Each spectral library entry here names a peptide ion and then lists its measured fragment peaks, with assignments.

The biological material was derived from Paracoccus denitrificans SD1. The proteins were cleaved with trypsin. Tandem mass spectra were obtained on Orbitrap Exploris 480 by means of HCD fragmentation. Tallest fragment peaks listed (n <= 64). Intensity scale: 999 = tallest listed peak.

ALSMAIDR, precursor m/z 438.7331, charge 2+
69.284 23
70.066 42
72.081 115
76.927 32
86.097 701 immonium L/I
97.363 17
101.071 60
102.055 22
104.053 22 immonium M
110.072 26
112.088 31 immonium R-NH3
120.081 999
129.066 77
136.076 24
143.081 52
143.118 78
155.081 62
157.133 889 a2+
158.092 38 y1-NH3+
171.113 19
173.128 32 int. LS-CO
175.119 260 y1+
185.128 308 b2+
187.108 16
191.085 71 int. SM-CO
199.180 32
200.102 141
201.123 35 int. LS
219.080 48 int. SM
249.123 19
254.150 55 b3-H2O+
267.149 245
271.176 27
272.159 63 b3+
273.119 22 y2-NH3+
290.116 47 int. SMA
290.146 22 y2+
295.144 31
309.192 19
321.155 21
338.182 387
386.204 20 y3-NH3+
403.233 59 y3+
429.732 10 precursor-H2O++
453.209 53
474.267 233 y4+
492.260 24
522.303 27
546.312 18
564.243 20
579.324 256
582.251 187
605.307 126 y5+
674.326 18 y6-H2O+
678.392 68
692.339 633 y6+
702.324 25
729.319 139
749.431 37
855.540 16
ID confidence: high, 99%

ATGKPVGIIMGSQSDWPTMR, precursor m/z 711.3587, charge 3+
156.077 71
159.092 182 immonium W
169.097 62
169.134 65
173.092 64 b2+
175.119 187 y1+
186.124 155 int. GK
189.069 65 int. MG
216.098 103 int. SQ
217.137 72
244.093 58
249.123 80
252.633 59 y4++
277.119 56
284.125 92
302.153 53 int. IMG
339.239 58
340.161 171
359.120 186
362.720 51 b8++
367.233 129 int. PVGI
407.205 72 y3+
419.264 67 b9++
430.194 115
441.208 52
458.189 188
462.726 102
480.318 80 int. PVGII
487.234 91 y4-NH3+
501.728 95 y8-H2O++
504.260 999 y4+
528.247 64
552.354 79
554.329 65 b6+
559.284 318
571.277 58
611.353 242 b7+
665.434 75
690.339 858 y5+
706.342 259
724.434 959 b8+
756.355 69
805.364 325 y6+
819.510 50 b9-H2O+
827.389 60
837.520 659 b9+
853.418 745
892.398 636 y7+
924.441 117
966.504 714
968.562 115 b10+
1003.427 99 y8-NH3+
1020.456 213 y8+
1049.537 56
1065.571 81
1107.488 181 y9+
1120.581 64
1146.501 103 y10-H2O+
1147.486 101 y10-NH3+
1164.511 532 y10+
1191.617 63
1277.533 62 y11-H2O+
1295.552 232 y11+
1297.544 55
ID confidence: high, 99%

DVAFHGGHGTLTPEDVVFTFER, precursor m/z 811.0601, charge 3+
169.133 92
175.119 141 y1+
180.102 92
187.108 292 a2+
199.108 127 int. TP
215.102 235 b2+
227.103 132 int. PE
244.165 101
286.140 218 b3+
298.139 98
316.149 53
342.129 321 int. PED
361.191 54
417.734 51
439.701 57 b9++
441.198 134 int. PEDV
467.712 52
472.266 336
481.218 218 b10-H2O++
486.262 999
490.224 333 b10++
528.807 137
537.759 119 b11-H2O++
540.267 56 int. PEDVV
542.805 262
546.767 163 b11++
552.279 166 y4+
570.262 52 b5+
588.281 289 b12-H2O++
597.286 124 b12++
619.805 340 y10++
674.852 102
675.351 121
699.345 519 y5+
721.369 118
767.301 98
767.844 197 b15++
793.389 104
798.408 339 y6+
821.374 99 b8+
834.457 302
846.399 49
878.397 50 b9+
897.479 167 y7+
952.489 51
971.516 107
979.439 112 b10+
993.467 132
999.993 59 y18++
1012.510 368 y8+
1014.477 53
1056.604 125
1084.597 231
1092.517 53 b11+
1106.546 87
1109.549 93
1141.551 139 y9+
1152.592 90
1175.561 238 b12-H2O+
1193.580 197 b12+
1207.599 106
1238.606 956 y10+
1339.651 114 y11+
1348.695 742
ID confidence: high, 99%

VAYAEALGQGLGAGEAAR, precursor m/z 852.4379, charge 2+
120.081 136
136.076 343 immonium Y
143.118 34 a2+
171.113 64 b2+
175.119 120 y1+
191.118 84
201.087 58 int. AE
207.113 51 int. AY-CO
219.113 76
235.107 85 int. AY
249.122 40
272.124 78 int. AEA
277.118 59
279.098 24
289.155 35
306.144 43 int. AYA
317.193 74 y3+
334.176 166 b3+
364.149 73 int. YAE
371.192 40 int. EALG
377.219 26 a4+
385.208 25 int. AEAL
405.212 77 b4+
435.186 137 int. AYAE
442.234 39
476.248 24
489.235 45
503.256 109 y5+
506.216 79
516.244 31 b5-H2O+
534.258 75 b5+
548.270 36
560.273 55
574.294 78 y6+
577.301 58 y13-NH3++
587.284 24 b6-H2O+
602.320 27
605.293 173 b6+
619.307 87
631.315 310 y7+
633.285 54
647.340 24
673.359 44
718.377 70 b7+
744.399 102 y8+
775.400 28 b8+
801.421 428 y9+
803.390 49
843.934 29 precursor-NH3++
903.458 28 b9+
912.456 43 y10-NH3+
929.480 197 y10+
960.474 40 b10+
969.477 62 y11-NH3+
986.501 999 y11+
1099.585 372 y12+
1120.493 27
1170.623 276 y13+
1207.524 77
1299.665 179 y14+
1322.548 115
1323.529 37
1370.699 117 y15+
1485.623 71
ID confidence: high, 99%

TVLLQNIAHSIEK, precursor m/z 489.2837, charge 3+
101.071 141 immonium Q
110.072 16 immonium H
128.107 49
129.102 80 y1-H2O+
130.086 32 y1-NH3+
131.118 33
147.113 66 y1+
155.117 17
173.128 999 a2+
183.113 15 b2-H2O+
185.165 22 int. VL-CO
199.180 180 int. LL-CO
200.139 14 int. NI-CO
201.123 280 b2+
209.104 11 int. AH
213.160 16 int. VL
225.098 11 int. HS
225.123 17
227.175 66 int. LL
228.134 10 int. NI
240.135 12
242.150 45 int. LQ
243.109 38 int. QN
258.145 42 y2-H2O+
276.156 40 y2+
314.207 32 b3+
338.181 11 int. HSI
339.167 13
355.233 24 int. LLQ
356.192 36 int. LQN
389.239 19 y3+
409.220 10 int. IAHS
456.249 23 y8++
469.279 27 int. LLQN
476.271 74 y4+
502.766 16
503.261 14
511.274 84 y9-H2O++
511.769 155 y9-NH3++
520.279 61 y9++
523.269 12
538.261 19
559.302 19
576.822 99 y10++
595.319 11 y5-H2O+
613.330 78 y5+
624.853 18 y11-NH3++
633.365 117 y11++
666.357 12 y6-H2O+
684.366 141 y6+
764.400 12
765.391 13
797.452 52 y7+
876.414 24
877.471 15
893.458 15
894.468 18 y8-NH3+
911.494 147 y8+
1021.538 15 y9-H2O+
1022.528 69 y9-NH3+
1039.554 84 y9+
1050.519 13
1119.609 13
1152.637 15 y10+
ID confidence: high, 99%